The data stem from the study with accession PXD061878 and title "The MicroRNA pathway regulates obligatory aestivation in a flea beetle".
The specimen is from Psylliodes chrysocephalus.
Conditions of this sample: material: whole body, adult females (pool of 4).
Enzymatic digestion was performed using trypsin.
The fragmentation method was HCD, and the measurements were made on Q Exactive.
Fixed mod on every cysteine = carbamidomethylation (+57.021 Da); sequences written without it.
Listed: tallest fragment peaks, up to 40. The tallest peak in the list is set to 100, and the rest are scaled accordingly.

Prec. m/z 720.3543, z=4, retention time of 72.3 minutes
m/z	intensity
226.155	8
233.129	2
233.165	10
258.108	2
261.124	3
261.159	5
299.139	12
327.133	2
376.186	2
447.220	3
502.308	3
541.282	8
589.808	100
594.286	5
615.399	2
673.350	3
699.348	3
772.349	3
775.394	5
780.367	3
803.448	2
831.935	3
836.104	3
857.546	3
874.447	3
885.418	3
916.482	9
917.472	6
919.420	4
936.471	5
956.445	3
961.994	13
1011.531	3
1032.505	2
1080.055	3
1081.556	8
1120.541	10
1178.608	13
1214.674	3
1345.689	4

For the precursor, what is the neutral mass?
Applying (m/z − 1.00728) × 4 yields 2877.388 Da.

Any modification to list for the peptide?
The answer is no.

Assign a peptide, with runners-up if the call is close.
1. AGEDFSIHVPYIGFPKPTAAWFANDK (prob. 90%)

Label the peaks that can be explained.
258.108,b3
376.186,y3
447.220,y4
594.286,y5
673.350,y12 2+
775.394,y14 2+
780.367,y6
831.935,y15 2+
836.104,y22 3+
874.447,y23 3+
936.471,y25 3+
956.445,b9
961.994,y17 2+
1011.531,y18 2+
1080.055,y19 2+
1120.541,y10
1345.689,y12